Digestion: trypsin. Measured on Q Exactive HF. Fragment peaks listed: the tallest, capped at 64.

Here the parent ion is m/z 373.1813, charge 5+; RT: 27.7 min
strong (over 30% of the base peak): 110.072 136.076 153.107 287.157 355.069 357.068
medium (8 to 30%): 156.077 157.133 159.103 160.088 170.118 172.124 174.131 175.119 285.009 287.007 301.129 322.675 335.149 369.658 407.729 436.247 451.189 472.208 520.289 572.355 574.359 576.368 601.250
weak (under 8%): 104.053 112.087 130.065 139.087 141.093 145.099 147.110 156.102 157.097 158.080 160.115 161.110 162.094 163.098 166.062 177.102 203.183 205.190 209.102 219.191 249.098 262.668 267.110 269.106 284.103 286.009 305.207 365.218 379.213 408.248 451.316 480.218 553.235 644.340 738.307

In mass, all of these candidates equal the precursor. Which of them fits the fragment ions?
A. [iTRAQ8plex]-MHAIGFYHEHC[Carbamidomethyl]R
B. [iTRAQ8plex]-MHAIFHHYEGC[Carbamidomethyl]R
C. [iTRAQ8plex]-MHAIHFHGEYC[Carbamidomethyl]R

The answer is A, [iTRAQ8plex]-MHAIGFYHEHC[Carbamidomethyl]R.

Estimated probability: 99%
Peaks accounted for:
y1 175.119
y2 335.149
y3 472.208
y4 601.250
y4^2 301.129
y5 738.307
y5^2 369.658
y6^2 451.189
y8^2 553.235
b1 436.247
b2^2 287.157
b3 644.340
b3^2 322.675
b5^2 407.729
int. HA 209.102
int. HE-H2O 249.098
int. HE 267.110
imm(M) 104.053
imm(H) 110.072
imm(R-NH3) 112.087
imm(Y) 136.076